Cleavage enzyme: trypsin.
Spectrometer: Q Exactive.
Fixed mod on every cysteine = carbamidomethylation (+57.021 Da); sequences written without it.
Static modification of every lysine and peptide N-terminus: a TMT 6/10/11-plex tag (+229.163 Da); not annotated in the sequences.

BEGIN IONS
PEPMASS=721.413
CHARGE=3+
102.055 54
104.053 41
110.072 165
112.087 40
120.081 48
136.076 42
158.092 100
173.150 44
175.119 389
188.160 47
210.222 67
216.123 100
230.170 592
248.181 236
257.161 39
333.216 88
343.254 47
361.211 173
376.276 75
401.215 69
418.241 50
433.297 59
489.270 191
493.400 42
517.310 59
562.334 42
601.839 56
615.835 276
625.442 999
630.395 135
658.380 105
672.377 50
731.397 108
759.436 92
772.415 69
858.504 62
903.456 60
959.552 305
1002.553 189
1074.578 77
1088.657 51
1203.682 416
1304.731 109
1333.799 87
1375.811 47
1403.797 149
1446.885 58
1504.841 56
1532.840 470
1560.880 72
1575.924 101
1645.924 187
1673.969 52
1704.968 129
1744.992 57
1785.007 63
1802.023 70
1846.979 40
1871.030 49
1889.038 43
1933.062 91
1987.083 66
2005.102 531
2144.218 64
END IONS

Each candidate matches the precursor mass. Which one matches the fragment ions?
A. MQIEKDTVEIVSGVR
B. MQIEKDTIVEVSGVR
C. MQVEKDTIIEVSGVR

The answer is A. Totals of matched b and y ions: 22 for A, 18 for B and 12 for C.

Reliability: secure
Explained peaks:
230.170 whole tag
1532.840 b9
1203.682 b6
175.119 y1
959.552 y9
489.270 b2
1645.924 b10
361.211 b1
1403.797 b8
630.395 y6
1304.731 b7
731.397 b4
158.092 y1-NH3
759.436 y7
333.216 a1
1074.578 y10
1560.880 y12
1802.023 y14
401.215 y4-NH3
1785.007 y14-NH3
858.504 y8
517.310 y5
1744.992 b11
1504.841 a9
102.055 imm(E)
1673.969 y13
1088.657 b5
418.241 y4
1871.030 b13-H2O
1375.811 a8
1889.038 b13
104.053 imm(M)
112.087 imm(R-NH3)
257.161 y2-NH3